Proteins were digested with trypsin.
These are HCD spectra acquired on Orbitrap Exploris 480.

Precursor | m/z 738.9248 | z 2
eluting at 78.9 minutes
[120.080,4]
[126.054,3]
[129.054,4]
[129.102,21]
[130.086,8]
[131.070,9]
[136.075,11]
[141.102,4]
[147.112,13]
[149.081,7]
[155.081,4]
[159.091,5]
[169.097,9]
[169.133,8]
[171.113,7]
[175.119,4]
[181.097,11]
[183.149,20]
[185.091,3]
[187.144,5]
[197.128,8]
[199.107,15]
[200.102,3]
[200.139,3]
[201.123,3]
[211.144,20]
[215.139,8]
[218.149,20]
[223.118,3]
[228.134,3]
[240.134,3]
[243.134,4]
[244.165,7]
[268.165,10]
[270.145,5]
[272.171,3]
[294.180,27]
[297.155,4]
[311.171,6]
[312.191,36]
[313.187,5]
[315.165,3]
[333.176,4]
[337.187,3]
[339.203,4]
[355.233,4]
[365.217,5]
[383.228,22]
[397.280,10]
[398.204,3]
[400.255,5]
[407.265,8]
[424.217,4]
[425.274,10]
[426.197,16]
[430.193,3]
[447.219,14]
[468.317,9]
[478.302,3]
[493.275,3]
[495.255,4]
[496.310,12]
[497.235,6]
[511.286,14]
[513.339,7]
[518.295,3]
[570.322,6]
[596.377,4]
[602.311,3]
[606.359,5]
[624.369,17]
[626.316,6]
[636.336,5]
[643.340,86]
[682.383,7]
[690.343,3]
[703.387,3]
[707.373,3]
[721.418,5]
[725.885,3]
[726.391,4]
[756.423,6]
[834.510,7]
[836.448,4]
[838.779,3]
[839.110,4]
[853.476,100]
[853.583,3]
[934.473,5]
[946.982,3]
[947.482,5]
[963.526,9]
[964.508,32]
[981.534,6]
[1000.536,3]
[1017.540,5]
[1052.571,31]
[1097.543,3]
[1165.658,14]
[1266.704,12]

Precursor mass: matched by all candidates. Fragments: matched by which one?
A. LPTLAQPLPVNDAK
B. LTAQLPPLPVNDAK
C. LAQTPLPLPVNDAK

Final answer: A, LPTLAQPLPVNDAK. Matches among the b and y ions: 19 for A, 12 for B and 13 for C.

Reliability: 99%
Annotation: 129.102 (y1-H2O); 130.086 (y1-NH3); 147.112 (y1); 169.133 (int(PV-CO)); 171.113 (int(PT-CO)); 181.097 (int(PT-H2O)); 183.149 (a2); 187.144 (int(TL-CO)); 197.128 (int(PV)); 199.107 (int(PT)); 200.102 (int(AQ)); 200.139 (y2-H2O); 201.123 (y2-NH3); 211.144 (b2); 215.139 (int(TL)); 218.149 (y2); 294.180 (b3-H2O); 297.155 (int(AQP)); 311.171 (int(PVN)); 312.191 (b3); 313.187 (int(LAQ)); 315.165 (y3-H2O); 333.176 (y3); 339.203 (int(QPL)); 383.228 (int(PTLA)); 397.280 (a4); 407.265 (b4-H2O); 425.274 (b4); 426.197 (int(PVND)); 430.193 (y4-NH3); 447.219 (y4); 468.317 (a5); 478.302 (b5-H2O); 496.310 (b5); 497.235 (int(PVNDA)); 511.286 (int(PTLAQ)); 596.377 (a6); 606.359 (b6-H2O); 624.369 (b6); 626.316 (y6-NH3); 636.336 (int(PLPVND)); 643.340 (y6); 682.383 (y13++); 721.418 (b7); 756.423 (y7); 834.510 (b8); 836.448 (y8-NH3); 853.476 (y8); 963.526 (y9-H2O); 964.508 (y9-NH3); 981.534 (y9); 1052.571 (y10); 1165.658 (y11); 1266.704 (y12)